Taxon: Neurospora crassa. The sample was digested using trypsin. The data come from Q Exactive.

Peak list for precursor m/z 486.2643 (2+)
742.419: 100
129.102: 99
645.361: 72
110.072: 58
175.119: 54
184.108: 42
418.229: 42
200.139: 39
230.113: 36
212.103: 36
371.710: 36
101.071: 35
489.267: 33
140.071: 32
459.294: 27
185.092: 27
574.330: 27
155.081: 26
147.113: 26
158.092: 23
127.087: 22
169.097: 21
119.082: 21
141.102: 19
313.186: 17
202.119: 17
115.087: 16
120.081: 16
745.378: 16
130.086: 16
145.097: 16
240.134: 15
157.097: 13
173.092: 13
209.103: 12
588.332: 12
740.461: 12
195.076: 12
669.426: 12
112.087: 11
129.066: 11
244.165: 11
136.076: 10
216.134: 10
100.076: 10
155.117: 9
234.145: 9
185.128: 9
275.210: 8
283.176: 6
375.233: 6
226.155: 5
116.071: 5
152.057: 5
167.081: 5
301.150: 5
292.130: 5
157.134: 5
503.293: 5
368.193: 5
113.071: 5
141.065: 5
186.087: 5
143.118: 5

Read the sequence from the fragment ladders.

Neutral mass 970.514 Da (precursor m/z 486.2643, 2+).

Here is the y series, read from the C-terminus and starting from water plus a proton (19.018):
y1 147.113: +128.095 = K
y2 234.145: +87.032 = S
y4 418.229: +184.084 = a gap consistent with P + S
y5 489.267: +71.038 = A
y6 588.332: +99.065 = V
y7 645.361: +57.029 = G
y8 742.419: +97.058 = P
Delta mass, final y ion to intact peptide (MH+): 229.10 = a gap consistent with Q + T

b series, read from the N-terminus, starting from a proton (1.007):
b2 173.092: +172.085 = a gap consistent with A + T
b3 230.113: +57.021 = G

From these steps alone: {172.085}GPGVA{184.084}SK.

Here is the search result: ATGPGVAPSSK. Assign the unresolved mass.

AT accounts for the 172.085 gap (calc. 172.085).
PS accounts for the 184.084 gap (calc. 184.085).
The whole peptide comes to 970.508 Da, against 970.514 measured.

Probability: 0.99
Annotation: y1-H2O = 129.10 | y1-NH3 = 130.09 | a2 = 145.10 | y1 = 147.11 | b2-H2O = 155.08 | b2 = 173.09 | a3 = 202.12 | b3-H2O = 212.10 | y2-H2O = 216.13 | b3 = 230.11 | y2 = 234.15 | y8++ = 371.71 | y4 = 418.23 | y5 = 489.27 | y6 = 588.33 | y7 = 645.36 | y8 = 742.42